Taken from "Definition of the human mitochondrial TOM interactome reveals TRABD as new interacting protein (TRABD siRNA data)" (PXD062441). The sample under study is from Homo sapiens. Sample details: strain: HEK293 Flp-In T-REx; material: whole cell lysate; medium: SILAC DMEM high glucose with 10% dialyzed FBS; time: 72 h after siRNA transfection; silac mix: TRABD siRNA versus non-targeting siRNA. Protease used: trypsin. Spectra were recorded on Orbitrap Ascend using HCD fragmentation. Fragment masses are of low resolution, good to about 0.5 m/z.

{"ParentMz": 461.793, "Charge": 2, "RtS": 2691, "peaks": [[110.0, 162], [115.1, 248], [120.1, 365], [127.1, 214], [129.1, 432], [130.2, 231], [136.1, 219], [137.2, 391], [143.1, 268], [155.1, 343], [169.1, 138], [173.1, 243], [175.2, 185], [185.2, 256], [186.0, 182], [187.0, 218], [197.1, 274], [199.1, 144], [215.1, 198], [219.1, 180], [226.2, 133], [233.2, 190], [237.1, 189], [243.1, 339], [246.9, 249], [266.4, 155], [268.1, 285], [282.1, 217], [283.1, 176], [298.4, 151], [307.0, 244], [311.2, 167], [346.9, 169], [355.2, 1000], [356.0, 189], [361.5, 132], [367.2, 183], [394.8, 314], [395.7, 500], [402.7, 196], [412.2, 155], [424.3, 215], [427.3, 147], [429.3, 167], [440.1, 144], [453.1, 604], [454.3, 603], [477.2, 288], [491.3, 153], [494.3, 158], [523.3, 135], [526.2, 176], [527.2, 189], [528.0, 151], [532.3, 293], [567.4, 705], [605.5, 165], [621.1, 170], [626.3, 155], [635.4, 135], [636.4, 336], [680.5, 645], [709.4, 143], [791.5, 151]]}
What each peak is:
| m/z | ion |
|---|---|
| 155.1 | y(1) +K[+8.0142] |
| 268.1 | y(2) +L |
| 355.2 | y(3) +S |
| 454.3 | y(4) +V |
| 567.4 | y(5) +L |
| 680.5 | y(6) +L |
| 115.1 | b(2) +GG |
| 243.1 | b(3) +Q |
| 137.2 | y(1)-H2O |
| 791.5 | y(7)-NH3 |
| 215.1 | a(3) |
| 453.1 | parent-H2O++ |
Peptide call: GGQLLVSLK[+8.0142] - confident
PTMs: a heavy SILAC label on K9; Molecular formula: C35[13C]6H75N9[15N]2O12; Calculated mass: 921.5739 Da; Matched intensity: 34%; Backbone bonds with an ion: 7 of 8; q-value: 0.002; Protein match: U3 small nucleolar RNA-associated protein 15 homolog (UTP15, Q8TED0); Measured neutral mass: 921.571 Da